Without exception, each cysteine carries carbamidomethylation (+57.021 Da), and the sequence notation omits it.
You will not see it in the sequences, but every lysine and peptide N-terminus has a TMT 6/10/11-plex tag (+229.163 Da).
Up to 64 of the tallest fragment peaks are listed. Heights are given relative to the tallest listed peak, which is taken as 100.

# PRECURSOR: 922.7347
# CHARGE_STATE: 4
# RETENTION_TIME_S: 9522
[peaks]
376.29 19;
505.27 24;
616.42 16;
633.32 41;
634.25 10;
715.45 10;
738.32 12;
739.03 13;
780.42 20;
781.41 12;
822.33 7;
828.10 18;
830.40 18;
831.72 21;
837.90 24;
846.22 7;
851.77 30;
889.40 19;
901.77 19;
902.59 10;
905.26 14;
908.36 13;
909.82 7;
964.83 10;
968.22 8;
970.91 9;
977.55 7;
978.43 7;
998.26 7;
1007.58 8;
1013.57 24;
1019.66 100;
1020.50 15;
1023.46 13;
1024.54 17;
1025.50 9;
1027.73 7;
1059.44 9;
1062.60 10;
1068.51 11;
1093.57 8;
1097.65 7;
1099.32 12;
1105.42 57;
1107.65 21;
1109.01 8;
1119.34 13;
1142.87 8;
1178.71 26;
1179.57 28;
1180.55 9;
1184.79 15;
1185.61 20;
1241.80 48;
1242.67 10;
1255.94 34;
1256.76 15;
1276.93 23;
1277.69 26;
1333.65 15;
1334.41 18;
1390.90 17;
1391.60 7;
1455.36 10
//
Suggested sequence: CLIVDFSNPEAPLEIHTAMLALDQFQEK, probability 99%
PTMs: only the fixed ones
Elemental formula: C160[13C]8H265N37[15N]2O49S2
Precursor mass error: +0.1 ppm
Intensity explained: 33%
Backbone bonds with an ion: 15 of 27
Protein match: Ubiquitin-like modifier-activating enzyme 6 (UBA6, A0AVT1)
Neutral mass: 3686.910 Da
Residues the ladder does not order: C1-I3, S7-N8, P9-E10, A11-A18, L20-A21
Explained peaks:
- 633.32: y3
- 1255.94: y20(2+)
- 1178.71: b8
- 505.27: y2
- 1276.93: b21(2+)
- 780.42: y4
- 376.29: y1
- 830.40: b5
- 1390.90: b23(2+)
- 616.42: b3
- 1333.65: b22(2+)
- 1184.79: b19(2+)
- 1023.46: y6
- 1119.34: b18(2+)
- 908.36: y5 or b14(2+)
- 781.41: y4 iso1
- 738.32: b11(2+) or y17(3+)
- 634.25: y3 iso1
- 715.45: b4
- 1142.87: y18(2+)
- 977.55: b6

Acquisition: The sample is from Homo sapiens. Sample details: fraction: 18. Proteolytic enzyme: trypsin. Instrument and fragmentation method: Orbitrap Fusion Lumos, CID. Expect fragment mass errors of up to 0.5 m/z.